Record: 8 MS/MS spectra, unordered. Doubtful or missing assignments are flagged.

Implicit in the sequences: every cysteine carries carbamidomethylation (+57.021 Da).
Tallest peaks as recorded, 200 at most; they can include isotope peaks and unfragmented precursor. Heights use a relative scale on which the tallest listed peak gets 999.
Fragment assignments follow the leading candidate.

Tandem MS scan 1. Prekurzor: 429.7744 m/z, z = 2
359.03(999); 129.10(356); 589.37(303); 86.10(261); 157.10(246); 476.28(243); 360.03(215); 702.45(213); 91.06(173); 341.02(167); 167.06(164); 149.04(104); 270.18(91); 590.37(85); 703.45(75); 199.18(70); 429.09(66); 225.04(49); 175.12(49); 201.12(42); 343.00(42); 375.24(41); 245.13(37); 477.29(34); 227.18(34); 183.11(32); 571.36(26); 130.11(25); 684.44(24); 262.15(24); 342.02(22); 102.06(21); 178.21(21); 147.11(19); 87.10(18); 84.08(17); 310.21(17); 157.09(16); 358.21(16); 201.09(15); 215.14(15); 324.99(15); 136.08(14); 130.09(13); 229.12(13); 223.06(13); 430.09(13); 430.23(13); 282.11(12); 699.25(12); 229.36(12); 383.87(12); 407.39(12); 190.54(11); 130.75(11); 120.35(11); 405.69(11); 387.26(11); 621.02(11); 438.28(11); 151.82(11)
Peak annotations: 175.12 -> y1+, 262.15 -> y2+, 375.24 -> y3+, 476.28 -> y4+, 589.37 -> y5+, 702.45 -> y6+, 245.13 -> y2-NH3+, 358.21 -> y3-NH3+, 571.36 -> y5-H2O+, 684.44 -> y6-H2O+, 86.10 -> L/I immonium, 87.10 -> L/I immonium M+1, 477.29 -> y4+ M+1, 590.37 -> y5+ M+1, 703.45 -> y6+ M+1
Possible sequences:
  [+42.0106]-ILLTLSR as its M+1 isotope - high, 90%
Modified residues: acetylation on the N-terminus
Elemental formula: C39H72N10O11
Precursor neutral mass: 857.534 Da (M+1 peak)

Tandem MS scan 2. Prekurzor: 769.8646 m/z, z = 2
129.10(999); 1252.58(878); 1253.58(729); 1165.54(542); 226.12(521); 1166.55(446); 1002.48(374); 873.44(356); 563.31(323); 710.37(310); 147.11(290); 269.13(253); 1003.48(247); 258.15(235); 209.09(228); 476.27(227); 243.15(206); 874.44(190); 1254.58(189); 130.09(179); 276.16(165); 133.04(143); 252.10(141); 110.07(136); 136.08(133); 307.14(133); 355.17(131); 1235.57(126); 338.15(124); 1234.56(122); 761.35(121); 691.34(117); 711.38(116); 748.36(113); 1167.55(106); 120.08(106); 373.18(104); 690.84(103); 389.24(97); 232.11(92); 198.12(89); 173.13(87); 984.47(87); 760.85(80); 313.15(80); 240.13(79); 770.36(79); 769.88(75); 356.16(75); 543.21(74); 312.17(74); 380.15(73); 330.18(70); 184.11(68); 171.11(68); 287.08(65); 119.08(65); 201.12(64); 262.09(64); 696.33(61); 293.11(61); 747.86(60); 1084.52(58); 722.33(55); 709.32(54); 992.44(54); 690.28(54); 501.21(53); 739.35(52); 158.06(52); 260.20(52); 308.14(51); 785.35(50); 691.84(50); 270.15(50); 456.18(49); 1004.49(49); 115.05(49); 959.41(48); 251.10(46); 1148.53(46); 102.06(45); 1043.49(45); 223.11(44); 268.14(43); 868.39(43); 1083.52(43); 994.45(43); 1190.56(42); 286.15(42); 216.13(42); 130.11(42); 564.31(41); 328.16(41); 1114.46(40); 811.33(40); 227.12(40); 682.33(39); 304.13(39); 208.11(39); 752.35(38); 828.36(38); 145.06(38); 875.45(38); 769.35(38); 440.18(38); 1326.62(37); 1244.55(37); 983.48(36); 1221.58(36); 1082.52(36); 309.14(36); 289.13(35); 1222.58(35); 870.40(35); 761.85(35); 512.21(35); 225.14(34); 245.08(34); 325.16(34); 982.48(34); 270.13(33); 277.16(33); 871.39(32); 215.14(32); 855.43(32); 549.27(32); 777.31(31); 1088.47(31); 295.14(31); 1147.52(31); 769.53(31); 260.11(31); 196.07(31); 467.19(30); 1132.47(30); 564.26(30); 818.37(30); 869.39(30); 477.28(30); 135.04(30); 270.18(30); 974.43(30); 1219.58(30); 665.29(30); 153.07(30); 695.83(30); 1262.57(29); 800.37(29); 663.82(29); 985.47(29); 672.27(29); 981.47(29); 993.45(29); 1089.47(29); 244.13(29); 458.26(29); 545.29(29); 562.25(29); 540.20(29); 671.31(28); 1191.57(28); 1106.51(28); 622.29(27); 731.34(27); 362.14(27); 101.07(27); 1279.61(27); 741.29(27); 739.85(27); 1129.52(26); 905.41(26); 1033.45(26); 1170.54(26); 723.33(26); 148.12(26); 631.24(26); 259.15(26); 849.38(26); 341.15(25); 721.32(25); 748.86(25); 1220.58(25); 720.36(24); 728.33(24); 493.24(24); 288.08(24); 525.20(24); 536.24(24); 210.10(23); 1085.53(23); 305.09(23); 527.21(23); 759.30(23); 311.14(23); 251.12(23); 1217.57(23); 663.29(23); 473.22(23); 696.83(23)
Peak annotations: 147.11 -> y1+, 276.16 -> y2+, 389.24 -> y3+, 476.27 -> y4+, 563.31 -> y5+, 710.37 -> y6+, 873.44 -> y7+, 1002.48 -> y8+, 1165.54 -> y9+, 1252.58 -> y10+, 690.84 -> y11++, 1262.57 -> b10+, 129.10 -> y1-H2O+, 130.09 -> y1-NH3+, 458.26 -> y4-H2O+, 545.29 -> y5-H2O+, 855.43 -> y7-H2O+, 984.47 -> y8-H2O+, 1148.53 -> y9-NH3+, 1234.56 -> y10-H2O+, 682.33 -> y11-NH3++, 1244.55 -> b10-H2O+, 258.15 -> a2+, 760.85 -> prec-NH3++, 769.35 -> prec++, 173.13 -> int. SL-CO, 198.12 -> int. KS-H2O, 201.12 -> int. SL, 216.13 -> int. KS, 223.11 -> int. SY-CO, 251.10 -> int. SY, 293.11 -> int. YE, 311.14 -> int. YF, 362.14 -> int. SYE-H2O, 380.15 -> int. SYE, 440.18 -> int. EYF, 456.18 -> int. YEY, 527.21 -> int. EYFS, 543.21 -> int. SYEY, 102.06 -> E immonium, 120.08 -> F immonium, 136.08 -> Y immonium, 130.11 -> y1-H2O+ M+1, 148.12 -> y1+ M+1, 259.15 -> a2+ M+1, 277.16 -> y2+ M+1, 477.28 -> y4+ M+1, 564.31 -> y5+ M+1, 691.34 -> y11++ M+1, 691.84 -> y11++ M+2, 711.38 -> y6+ M+1, 761.35 -> prec-NH3++ M+1, 761.85 -> prec-NH3++ M+2, 874.44 -> y7+ M+1, 875.45 -> y7+ M+2, 985.47 -> y8-H2O+ M+1, 1003.48 -> y8+ M+1, 1004.49 -> y8+ M+2, 1166.55 -> y9+ M+1, 1167.55 -> y9+ M+2, 1235.57 -> y10-H2O+ M+1, 1253.58 -> y10+ M+1, 1254.58 -> y10+ M+2
Possible sequences:
  [+42.0106]-N[+0.9840]KSYEYFSSLEK as its M+1 isotope - high, 90%
Modified residues: acetylation on the N-terminus and deamidation on N1
Elemental formula: C70H100N14O25
Precursor neutral mass: 1537.715 Da (M+1 peak)

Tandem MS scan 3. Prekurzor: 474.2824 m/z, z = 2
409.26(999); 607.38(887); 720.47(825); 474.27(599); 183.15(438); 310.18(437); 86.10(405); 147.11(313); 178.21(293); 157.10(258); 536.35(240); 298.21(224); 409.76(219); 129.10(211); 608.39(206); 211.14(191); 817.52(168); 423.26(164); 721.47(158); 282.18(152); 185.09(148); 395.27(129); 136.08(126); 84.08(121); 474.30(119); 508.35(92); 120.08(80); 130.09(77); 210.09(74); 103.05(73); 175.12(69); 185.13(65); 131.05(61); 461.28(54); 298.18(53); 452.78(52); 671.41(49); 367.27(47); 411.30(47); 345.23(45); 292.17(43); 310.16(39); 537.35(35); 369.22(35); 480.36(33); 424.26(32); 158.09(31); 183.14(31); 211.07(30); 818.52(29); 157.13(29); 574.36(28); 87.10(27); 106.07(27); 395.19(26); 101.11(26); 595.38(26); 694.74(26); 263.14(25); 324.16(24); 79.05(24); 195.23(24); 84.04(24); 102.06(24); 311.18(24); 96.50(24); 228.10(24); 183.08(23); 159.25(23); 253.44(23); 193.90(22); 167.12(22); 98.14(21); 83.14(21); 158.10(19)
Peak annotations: 147.11 -> y1+, 310.18 -> y2+, 423.26 -> y3+, 536.35 -> y4+, 607.38 -> y5+, 720.47 -> y6+, 817.52 -> y7+, 409.26 -> y7++, 129.10 -> y1-H2O+, 130.09 -> y1-NH3+, 292.17 -> y2-H2O+, 102.06 -> a1+, 157.13 -> int. LA-CO, 183.15 -> int. PL-CO, 185.13 -> int. LA, 211.14 -> int. PL, 282.18 -> int. PLA, 298.21 -> int. LAL, 395.27 -> int. PLAL, 411.30 -> int. LALL, 461.28 -> int. ALLY, 508.35 -> int. PLALL, 671.41 -> int. PLALLY, 84.08 -> K-NH3 immonium, 86.10 -> L/I immonium, 101.11 -> K immonium, 136.08 -> Y immonium, 87.10 -> L/I immonium M+1, 311.18 -> y2+ M+1, 409.76 -> y7++ M+1, 424.26 -> y3+ M+1, 537.35 -> y4+ M+1, 608.39 -> y5+ M+1, 721.47 -> y6+ M+1, 818.52 -> y7+ M+1
Possible sequences:
  [+42.0106]-SPLALLYK as its M+1 isotope - high, 90%
Modified residues: acetylation on the N-terminus
Elemental formula: C46H75N9O12
Precursor neutral mass: 946.550 Da (M+1 peak)

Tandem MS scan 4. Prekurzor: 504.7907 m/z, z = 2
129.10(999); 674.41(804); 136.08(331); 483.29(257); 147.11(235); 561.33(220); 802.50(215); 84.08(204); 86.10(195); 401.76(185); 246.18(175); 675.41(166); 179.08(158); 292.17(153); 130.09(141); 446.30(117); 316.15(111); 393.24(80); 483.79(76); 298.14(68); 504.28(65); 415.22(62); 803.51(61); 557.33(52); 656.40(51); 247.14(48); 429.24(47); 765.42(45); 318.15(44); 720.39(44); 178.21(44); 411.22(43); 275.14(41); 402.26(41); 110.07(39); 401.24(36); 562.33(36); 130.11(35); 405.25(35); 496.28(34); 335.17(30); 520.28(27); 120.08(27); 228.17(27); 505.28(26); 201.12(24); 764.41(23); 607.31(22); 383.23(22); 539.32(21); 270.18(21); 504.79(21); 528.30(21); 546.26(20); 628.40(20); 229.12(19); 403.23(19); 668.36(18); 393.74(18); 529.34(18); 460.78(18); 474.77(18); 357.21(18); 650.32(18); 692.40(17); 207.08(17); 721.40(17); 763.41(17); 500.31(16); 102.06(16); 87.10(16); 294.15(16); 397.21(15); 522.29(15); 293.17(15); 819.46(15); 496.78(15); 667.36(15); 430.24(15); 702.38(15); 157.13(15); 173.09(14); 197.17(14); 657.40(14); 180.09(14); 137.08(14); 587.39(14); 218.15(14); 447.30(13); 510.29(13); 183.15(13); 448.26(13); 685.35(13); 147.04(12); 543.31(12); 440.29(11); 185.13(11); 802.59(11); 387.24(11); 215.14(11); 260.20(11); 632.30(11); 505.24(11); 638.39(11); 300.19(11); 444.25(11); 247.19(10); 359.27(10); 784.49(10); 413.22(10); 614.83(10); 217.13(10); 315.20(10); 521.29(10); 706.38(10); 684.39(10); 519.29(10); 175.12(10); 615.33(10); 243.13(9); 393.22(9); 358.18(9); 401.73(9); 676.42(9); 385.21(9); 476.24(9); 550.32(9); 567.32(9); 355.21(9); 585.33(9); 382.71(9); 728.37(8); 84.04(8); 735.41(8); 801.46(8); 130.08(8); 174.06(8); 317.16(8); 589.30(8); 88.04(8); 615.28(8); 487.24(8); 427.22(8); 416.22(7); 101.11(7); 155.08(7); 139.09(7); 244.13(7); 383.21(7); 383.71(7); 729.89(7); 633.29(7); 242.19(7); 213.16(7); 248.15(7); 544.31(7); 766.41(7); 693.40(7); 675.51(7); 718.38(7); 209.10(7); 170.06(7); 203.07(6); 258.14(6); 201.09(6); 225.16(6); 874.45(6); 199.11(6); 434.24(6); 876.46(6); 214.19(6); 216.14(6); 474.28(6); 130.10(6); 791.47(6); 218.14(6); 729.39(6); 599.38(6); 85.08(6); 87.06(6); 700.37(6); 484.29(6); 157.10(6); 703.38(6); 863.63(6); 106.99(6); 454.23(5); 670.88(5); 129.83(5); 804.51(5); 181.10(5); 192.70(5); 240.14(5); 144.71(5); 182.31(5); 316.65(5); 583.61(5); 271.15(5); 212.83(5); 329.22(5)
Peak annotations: 147.11 -> y1+, 246.18 -> y2+, 359.27 -> y3+, 446.30 -> y4+, 561.33 -> y5+, 674.41 -> y6+, 802.50 -> y7+, 401.76 -> y7++, 129.10 -> y1-H2O+, 130.09 -> y1-NH3+, 228.17 -> y2-H2O+, 215.14 -> y4-NH3++, 543.31 -> y5-H2O+, 656.40 -> y6-H2O+, 784.49 -> y7-H2O+, 393.24 -> y7-NH3++, 201.12 -> int. SI, 203.07 -> int. DS, 213.16 -> int. IV, 214.19 -> int. KI-CO, 229.12 -> int. ID, 242.19 -> int. KI, 298.14 -> int. IDS-H2O, 300.19 -> int. SIV, 316.15 -> int. IDS, 357.21 -> int. KID, 415.22 -> int. DSIV, 429.24 -> int. IDSI, 444.25 -> int. KIDS, 84.08 -> K-NH3 immonium, 86.10 -> L/I immonium, 88.04 -> D immonium, 101.11 -> K immonium, 136.08 -> Y immonium, 85.08 -> K-NH3 immonium M+1, 87.10 -> L/I immonium M+1, 137.08 -> Y immonium M+1, 247.19 -> y2+ M+1, 317.16 -> int. IDS M+1, 393.74 -> y7-NH3++ M+1, 402.26 -> y7++ M+1, 416.22 -> int. DSIV M+1, 430.24 -> int. IDSI M+1, 447.30 -> y4+ M+1, 544.31 -> y5-H2O+ M+1, 562.33 -> y5+ M+1, 657.40 -> y6-H2O+ M+1, 675.41 -> y6+ M+1, 676.42 -> y6+ M+2, 803.51 -> y7+ M+1, 804.51 -> y7+ M+2
Possible sequences:
  [+42.0106]-YKIDSIVK as its M+1 isotope - high, 90%
Modified residues: acetylation on the N-terminus
Elemental formula: C47H78N10O14
Precursor neutral mass: 1007.567 Da (M+1 peak)

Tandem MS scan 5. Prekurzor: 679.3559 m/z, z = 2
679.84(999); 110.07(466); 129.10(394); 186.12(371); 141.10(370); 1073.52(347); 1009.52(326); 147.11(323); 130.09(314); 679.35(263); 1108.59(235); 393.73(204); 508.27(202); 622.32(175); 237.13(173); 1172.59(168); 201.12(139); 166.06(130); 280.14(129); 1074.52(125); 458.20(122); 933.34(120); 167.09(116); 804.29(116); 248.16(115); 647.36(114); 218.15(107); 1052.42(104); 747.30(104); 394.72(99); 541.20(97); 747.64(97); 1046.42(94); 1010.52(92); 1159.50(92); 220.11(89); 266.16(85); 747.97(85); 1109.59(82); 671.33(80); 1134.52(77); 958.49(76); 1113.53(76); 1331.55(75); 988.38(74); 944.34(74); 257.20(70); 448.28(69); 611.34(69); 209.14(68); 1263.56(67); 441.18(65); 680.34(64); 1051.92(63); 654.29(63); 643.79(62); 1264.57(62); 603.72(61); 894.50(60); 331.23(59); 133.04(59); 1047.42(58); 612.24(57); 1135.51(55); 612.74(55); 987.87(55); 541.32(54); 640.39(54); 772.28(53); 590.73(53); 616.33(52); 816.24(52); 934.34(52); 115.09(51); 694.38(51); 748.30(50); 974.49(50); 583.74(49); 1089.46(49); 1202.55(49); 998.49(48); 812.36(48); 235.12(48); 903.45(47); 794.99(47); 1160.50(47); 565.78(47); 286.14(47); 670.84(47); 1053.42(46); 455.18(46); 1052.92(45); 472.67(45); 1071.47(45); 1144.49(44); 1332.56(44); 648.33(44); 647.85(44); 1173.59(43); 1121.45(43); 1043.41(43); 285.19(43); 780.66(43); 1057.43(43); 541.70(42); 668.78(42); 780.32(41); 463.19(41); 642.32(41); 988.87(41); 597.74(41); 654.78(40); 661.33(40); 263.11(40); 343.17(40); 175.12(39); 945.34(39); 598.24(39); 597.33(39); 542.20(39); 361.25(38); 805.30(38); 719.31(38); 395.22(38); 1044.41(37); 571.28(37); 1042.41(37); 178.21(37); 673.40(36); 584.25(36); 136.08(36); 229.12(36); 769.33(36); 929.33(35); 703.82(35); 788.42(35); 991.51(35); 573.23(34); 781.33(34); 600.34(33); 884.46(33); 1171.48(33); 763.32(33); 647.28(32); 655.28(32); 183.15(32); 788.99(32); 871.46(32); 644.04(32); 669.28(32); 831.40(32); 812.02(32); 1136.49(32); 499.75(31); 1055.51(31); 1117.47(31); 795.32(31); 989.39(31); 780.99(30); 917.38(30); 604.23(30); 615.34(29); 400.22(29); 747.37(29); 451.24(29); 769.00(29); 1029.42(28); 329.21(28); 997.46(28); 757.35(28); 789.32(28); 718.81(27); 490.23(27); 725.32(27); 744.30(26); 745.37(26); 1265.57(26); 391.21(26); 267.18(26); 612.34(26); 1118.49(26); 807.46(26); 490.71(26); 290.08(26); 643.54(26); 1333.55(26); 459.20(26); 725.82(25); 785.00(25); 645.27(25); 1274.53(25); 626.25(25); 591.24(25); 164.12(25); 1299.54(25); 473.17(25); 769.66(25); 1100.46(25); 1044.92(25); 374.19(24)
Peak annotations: -
Possible sequences: no confident match
Precursor neutral mass: 1356.697 Da

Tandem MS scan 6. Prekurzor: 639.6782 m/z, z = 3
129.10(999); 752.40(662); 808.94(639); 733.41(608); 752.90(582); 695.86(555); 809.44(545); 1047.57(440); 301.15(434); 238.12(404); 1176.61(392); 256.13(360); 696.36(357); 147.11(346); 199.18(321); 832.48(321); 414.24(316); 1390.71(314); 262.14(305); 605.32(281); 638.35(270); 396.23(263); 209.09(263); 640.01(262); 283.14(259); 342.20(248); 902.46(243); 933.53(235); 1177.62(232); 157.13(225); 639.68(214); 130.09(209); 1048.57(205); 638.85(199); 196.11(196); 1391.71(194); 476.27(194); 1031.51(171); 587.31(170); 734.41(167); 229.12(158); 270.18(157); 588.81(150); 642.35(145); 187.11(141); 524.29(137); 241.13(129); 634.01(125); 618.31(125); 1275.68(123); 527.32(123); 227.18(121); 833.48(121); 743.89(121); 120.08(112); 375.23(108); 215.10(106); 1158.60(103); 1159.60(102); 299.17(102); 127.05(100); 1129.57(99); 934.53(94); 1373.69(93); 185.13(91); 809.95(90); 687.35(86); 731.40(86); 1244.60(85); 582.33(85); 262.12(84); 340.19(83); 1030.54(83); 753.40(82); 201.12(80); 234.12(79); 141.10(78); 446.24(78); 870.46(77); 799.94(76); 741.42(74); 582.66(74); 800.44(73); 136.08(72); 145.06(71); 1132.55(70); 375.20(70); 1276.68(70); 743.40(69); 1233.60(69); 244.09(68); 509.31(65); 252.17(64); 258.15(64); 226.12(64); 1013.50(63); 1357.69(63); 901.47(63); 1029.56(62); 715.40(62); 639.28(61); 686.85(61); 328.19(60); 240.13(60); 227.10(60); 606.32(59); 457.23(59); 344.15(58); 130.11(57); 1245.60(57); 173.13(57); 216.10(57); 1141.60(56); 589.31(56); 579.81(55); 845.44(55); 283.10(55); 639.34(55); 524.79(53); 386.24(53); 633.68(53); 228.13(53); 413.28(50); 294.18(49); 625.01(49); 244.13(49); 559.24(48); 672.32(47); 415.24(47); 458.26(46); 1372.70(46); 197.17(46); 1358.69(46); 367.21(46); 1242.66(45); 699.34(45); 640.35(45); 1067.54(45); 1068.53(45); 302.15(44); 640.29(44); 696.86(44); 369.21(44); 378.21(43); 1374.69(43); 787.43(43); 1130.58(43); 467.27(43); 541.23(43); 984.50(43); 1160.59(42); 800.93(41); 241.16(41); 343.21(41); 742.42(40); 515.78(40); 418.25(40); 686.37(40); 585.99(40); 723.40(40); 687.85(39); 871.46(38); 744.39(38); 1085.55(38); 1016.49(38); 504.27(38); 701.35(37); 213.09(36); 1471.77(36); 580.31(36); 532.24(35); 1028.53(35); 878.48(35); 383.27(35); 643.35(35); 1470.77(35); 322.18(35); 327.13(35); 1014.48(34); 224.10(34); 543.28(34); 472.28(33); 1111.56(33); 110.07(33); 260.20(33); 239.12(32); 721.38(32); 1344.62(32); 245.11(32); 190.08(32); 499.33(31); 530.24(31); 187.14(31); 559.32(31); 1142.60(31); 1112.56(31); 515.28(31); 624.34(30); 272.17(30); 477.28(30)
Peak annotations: -
Possible sequences: unidentified
Precursor neutral mass: 1916.013 Da

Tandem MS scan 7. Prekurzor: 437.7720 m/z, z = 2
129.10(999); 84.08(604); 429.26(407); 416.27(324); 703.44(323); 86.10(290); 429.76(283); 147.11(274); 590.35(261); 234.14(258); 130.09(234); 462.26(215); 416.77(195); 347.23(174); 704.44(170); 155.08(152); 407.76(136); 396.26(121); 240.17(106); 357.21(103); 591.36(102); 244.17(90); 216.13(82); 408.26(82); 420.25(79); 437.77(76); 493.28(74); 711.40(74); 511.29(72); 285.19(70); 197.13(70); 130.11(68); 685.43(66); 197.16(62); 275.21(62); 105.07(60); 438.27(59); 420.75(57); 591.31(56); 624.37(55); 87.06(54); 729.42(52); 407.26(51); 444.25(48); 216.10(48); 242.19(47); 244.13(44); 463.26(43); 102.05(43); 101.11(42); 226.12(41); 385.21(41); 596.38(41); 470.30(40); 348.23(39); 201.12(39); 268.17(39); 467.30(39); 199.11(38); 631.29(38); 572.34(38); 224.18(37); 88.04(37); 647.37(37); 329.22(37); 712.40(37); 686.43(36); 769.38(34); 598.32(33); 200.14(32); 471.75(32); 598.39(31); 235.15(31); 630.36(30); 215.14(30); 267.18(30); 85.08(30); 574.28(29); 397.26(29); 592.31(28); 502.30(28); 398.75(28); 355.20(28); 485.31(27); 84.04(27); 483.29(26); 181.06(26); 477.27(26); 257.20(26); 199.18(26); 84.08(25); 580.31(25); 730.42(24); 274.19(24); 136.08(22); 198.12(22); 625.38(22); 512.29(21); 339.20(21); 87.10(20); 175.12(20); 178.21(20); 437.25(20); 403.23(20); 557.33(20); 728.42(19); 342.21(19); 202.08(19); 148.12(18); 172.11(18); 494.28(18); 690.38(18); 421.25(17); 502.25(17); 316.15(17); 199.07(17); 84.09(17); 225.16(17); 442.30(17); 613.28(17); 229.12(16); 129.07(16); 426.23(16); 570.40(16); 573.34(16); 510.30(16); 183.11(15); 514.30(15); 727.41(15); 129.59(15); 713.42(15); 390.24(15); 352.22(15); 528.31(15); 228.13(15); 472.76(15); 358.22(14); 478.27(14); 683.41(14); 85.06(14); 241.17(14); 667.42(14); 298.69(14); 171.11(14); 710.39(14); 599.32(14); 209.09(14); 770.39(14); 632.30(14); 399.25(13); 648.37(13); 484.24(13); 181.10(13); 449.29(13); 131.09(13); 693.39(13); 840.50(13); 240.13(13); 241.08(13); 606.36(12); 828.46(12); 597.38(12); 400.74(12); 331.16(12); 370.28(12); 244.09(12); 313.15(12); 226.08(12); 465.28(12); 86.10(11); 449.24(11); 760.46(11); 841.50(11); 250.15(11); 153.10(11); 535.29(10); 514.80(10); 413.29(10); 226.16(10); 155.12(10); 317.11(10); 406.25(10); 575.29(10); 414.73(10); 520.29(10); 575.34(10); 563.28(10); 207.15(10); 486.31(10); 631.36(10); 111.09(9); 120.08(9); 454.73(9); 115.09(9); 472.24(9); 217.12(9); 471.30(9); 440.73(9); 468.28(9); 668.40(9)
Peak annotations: -
Possible sequences: unassigned
Precursor neutral mass: 873.529 Da

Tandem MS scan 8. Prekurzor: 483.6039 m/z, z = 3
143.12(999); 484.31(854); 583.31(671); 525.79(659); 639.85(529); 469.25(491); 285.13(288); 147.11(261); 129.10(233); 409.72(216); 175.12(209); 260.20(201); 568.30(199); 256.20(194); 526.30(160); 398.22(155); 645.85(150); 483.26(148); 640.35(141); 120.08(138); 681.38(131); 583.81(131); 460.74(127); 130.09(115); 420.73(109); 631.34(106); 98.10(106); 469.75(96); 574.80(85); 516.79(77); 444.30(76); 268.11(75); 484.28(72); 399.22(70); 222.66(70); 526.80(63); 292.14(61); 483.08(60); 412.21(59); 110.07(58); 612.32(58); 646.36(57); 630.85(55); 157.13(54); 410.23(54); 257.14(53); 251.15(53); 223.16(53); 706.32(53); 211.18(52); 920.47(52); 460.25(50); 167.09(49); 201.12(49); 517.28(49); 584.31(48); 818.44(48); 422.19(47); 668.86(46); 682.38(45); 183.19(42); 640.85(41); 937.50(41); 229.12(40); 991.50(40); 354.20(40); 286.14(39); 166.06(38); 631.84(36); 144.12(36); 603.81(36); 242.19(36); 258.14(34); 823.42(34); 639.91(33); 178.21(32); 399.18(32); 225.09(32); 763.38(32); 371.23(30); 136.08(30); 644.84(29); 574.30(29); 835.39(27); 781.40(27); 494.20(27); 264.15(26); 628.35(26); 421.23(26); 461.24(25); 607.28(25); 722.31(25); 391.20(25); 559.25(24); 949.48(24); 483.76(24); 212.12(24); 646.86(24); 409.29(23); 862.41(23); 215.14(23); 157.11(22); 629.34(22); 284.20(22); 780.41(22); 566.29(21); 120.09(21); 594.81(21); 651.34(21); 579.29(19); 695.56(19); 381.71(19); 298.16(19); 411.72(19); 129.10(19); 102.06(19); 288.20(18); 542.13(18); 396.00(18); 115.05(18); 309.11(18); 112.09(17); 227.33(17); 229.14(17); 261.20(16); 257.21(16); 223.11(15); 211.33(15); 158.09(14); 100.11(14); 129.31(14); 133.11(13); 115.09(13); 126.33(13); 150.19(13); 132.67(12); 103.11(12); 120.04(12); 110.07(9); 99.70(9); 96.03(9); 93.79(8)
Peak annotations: -
Possible sequences: none found
Precursor neutral mass: 1447.790 Da

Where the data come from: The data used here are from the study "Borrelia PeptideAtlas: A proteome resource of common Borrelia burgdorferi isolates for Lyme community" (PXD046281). In terms of species, the sample is from Borreliella burgdorferi.